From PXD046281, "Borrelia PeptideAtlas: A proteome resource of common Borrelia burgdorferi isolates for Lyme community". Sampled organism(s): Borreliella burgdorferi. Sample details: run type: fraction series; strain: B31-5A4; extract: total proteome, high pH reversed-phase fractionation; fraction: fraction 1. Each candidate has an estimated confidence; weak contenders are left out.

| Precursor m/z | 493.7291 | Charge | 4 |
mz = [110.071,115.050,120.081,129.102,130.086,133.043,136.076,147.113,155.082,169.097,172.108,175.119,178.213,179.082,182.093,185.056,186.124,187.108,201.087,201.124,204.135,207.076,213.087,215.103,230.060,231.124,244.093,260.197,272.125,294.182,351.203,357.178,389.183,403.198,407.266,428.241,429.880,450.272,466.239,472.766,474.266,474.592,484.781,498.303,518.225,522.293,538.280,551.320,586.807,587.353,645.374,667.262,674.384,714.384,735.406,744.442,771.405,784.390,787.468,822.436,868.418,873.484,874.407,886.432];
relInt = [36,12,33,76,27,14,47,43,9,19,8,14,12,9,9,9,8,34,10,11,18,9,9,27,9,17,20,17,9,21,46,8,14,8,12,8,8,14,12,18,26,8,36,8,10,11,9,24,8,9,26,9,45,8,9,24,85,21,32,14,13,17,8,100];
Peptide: unknown
Neutral mass: 1970.887 Da